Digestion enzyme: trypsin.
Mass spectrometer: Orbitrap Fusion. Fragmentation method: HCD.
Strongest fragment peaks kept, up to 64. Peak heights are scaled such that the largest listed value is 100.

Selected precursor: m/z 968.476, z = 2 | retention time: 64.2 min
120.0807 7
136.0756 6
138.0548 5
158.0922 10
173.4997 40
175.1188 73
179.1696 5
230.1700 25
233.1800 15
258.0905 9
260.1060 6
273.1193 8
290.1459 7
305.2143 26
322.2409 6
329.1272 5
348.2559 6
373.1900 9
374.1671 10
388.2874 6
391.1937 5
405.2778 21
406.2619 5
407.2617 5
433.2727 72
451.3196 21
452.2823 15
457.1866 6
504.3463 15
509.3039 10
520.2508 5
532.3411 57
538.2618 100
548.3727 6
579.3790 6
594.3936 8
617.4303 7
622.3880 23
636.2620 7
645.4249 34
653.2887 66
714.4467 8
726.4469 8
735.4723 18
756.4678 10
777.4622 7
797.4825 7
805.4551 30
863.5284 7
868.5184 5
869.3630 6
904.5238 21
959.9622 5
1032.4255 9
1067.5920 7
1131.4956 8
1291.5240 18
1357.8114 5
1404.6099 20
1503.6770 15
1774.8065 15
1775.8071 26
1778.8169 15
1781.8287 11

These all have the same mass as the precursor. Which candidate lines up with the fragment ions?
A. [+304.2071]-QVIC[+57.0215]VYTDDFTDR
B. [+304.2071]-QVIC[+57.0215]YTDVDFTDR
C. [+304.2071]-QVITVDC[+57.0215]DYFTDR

[+304.2071]-QVIC[+57.0215]VYTDDFTDR, labeled A. Compare the matched b and y ions: 17 for A, 13 for B and 10 for C.

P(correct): 99%
Fragment annotation:
538.2618: y4
175.1188: y1
433.2727: b1
653.2887: y5
532.3411: b2
645.4249: b3
805.4551: b4
305.2143: cleaved tag
405.2778: a1
904.5238: b5
1404.6099: y11
1291.5240: y10
504.3463: a2
1503.6770: y12
158.0922: y1-NH3
374.1671: y3-NH3
1032.4255: y8
373.1900: int. VIC[+57.0215]
273.1193: y2-NH3
1131.4956: y9
290.1459: y2
1067.5920: b6
777.4622: a4
636.2620: y5-NH3
617.4303: a3
120.0807: Imm-F
869.3630: y7
136.0756: Imm-Y
260.1060: int. C[+57.0215]V
959.9622: p-NH3^2
391.1937: y3
520.2508: y4-H2O